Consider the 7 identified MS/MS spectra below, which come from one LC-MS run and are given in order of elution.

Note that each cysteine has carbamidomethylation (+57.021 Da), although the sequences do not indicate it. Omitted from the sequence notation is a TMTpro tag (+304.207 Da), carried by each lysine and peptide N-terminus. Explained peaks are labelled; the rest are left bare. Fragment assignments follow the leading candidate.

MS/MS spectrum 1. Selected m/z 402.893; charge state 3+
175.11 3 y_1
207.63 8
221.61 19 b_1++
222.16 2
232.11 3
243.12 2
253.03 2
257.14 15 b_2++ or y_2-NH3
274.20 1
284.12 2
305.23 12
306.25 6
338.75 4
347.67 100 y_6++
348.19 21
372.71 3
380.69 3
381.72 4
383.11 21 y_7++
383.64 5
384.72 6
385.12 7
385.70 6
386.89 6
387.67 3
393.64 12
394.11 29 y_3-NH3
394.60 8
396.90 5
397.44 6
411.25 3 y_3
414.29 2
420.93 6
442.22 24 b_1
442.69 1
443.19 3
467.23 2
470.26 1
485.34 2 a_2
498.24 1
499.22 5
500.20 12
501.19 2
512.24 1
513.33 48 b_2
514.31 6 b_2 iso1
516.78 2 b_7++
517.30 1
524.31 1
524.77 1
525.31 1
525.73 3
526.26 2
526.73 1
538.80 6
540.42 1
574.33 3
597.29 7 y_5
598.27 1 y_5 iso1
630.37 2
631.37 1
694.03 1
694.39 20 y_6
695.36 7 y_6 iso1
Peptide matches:
- HAPGEHVR | secure
Molecular formula: C46[13C]7H84N16[15N]2O14

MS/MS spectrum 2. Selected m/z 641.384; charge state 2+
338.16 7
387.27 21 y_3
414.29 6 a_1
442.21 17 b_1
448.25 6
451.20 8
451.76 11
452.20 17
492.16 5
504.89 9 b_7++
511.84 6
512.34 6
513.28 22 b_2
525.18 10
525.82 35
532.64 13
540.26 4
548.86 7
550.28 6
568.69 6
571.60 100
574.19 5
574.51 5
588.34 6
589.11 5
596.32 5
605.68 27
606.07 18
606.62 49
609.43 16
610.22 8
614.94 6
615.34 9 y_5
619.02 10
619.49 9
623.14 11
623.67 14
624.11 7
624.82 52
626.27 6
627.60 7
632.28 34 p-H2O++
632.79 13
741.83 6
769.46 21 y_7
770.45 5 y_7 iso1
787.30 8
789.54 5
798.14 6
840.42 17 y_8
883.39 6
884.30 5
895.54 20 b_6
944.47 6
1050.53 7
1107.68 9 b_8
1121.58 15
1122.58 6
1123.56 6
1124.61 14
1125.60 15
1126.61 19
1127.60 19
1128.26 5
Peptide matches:
- HAPGLDLVR | secure
Molecular formula: C51[13C]7H97N15[15N]2O15; Protein's organism: Streptomyces formicae

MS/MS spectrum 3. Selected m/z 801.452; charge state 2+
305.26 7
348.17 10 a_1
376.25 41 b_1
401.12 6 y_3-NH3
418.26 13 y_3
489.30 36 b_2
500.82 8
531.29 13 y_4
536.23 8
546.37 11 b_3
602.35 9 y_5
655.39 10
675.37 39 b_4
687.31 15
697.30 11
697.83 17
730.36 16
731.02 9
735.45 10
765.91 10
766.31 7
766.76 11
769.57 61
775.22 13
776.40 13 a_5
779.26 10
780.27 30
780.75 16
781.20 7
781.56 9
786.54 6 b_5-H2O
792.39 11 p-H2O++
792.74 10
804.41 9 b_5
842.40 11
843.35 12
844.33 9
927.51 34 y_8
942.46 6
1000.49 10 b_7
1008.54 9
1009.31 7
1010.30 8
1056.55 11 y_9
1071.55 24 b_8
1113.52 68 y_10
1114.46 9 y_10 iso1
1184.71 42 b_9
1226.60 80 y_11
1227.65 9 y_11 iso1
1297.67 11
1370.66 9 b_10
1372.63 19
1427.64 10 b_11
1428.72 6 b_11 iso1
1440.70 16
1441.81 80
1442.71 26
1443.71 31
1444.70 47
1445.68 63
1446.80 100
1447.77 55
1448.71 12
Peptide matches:
- ALGEEPVALWGR | secure
Molecular formula: C67[13C]7H117N17[15N]2O20; Protein's organism: Streptomyces formicae

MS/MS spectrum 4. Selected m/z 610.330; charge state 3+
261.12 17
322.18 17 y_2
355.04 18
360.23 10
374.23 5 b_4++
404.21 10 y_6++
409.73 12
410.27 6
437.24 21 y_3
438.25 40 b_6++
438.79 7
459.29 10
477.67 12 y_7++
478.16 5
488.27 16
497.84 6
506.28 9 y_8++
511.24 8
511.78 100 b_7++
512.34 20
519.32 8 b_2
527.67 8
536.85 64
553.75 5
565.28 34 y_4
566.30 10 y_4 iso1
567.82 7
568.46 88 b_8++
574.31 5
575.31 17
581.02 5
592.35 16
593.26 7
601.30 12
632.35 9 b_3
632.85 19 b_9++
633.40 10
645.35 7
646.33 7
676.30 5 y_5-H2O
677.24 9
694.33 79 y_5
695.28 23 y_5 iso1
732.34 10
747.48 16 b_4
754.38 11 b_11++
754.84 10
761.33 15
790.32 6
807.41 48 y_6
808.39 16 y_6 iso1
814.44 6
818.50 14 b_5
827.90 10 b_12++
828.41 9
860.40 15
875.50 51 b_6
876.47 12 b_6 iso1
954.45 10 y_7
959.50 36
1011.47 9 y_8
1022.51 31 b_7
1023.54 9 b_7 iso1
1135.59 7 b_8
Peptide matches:
- TLLDAGFLEQDFR | secure
Molecular formula: C77[13C]7H130N18[15N]2O25; Protein's organism: Streptomyces formicae

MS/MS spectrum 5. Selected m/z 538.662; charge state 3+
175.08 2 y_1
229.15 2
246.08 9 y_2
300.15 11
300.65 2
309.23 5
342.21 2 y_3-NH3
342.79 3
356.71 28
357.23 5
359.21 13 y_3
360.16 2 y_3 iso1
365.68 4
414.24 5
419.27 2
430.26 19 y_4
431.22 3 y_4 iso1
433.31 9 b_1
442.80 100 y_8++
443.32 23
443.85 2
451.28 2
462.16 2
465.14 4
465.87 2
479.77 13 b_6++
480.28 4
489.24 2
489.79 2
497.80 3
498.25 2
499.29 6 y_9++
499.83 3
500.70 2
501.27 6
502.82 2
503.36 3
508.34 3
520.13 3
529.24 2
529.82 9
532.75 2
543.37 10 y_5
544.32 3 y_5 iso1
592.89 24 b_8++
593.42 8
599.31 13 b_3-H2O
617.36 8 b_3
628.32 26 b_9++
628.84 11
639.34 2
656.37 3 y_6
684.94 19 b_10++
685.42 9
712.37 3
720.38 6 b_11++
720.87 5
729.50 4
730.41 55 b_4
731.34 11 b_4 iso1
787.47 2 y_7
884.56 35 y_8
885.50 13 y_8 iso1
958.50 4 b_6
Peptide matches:
- QPSLPMLLALAR | secure
Molecular formula: C67[13C]7H129N17[15N]2O18S

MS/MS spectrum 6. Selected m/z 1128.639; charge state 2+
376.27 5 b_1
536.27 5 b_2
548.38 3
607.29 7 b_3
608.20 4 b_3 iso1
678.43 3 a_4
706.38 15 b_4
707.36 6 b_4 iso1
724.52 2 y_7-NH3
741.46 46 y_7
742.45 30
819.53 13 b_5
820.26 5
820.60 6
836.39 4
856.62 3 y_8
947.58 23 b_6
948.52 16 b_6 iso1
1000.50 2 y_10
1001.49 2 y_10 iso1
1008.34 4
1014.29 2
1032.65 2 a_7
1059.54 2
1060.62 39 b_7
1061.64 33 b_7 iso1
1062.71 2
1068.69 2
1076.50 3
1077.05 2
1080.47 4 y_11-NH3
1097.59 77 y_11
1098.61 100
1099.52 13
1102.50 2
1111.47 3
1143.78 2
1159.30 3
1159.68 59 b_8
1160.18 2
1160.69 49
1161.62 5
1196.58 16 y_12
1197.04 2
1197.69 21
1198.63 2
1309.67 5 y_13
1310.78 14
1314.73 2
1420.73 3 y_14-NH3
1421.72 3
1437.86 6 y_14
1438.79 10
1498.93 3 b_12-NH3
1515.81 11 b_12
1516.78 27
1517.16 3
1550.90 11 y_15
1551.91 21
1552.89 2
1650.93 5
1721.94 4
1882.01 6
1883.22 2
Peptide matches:
- ACAVLQLVPGSDPLAALTR | secure
Molecular formula: C93[13C]7H171N25[15N]2O29S; Protein's organism: Streptomyces formicae

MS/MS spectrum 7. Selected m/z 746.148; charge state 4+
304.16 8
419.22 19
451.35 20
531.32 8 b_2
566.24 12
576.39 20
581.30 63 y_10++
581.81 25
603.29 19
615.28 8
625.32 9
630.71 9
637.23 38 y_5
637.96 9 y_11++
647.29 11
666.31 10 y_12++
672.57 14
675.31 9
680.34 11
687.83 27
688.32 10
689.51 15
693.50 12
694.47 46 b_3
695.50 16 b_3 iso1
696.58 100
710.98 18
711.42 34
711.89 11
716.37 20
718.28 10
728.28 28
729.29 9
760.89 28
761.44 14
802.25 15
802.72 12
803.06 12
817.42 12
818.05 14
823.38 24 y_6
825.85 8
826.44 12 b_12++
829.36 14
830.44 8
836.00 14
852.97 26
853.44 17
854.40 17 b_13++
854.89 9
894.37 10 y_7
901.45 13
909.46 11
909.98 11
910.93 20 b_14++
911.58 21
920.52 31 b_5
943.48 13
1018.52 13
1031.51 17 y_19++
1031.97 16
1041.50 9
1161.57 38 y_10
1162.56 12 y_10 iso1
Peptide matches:
- ILYPEPATQGLYGIPGLAWPDSYR | probable
Molecular formula: C135[13C]7H210N30[15N]2O38; Protein's organism: Streptomyces formicae

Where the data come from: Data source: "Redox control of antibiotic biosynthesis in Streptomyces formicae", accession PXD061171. The specimen is from Streptomyces formicae. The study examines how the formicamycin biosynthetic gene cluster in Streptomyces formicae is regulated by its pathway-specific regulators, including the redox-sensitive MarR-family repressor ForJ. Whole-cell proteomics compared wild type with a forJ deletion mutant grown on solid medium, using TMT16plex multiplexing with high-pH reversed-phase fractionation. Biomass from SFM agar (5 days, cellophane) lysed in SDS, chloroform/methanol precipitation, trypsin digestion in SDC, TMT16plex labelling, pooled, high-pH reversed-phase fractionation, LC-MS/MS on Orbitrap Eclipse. The sample: material: whole-cell biomass; medium: SFM agar; time: 5 days growth. Proteins were proteolysed with trypsin. MS/MS on Orbitrap Eclipse, fragmentation by CID. Fragments were measured at unit resolution, so match them within 0.5 m/z.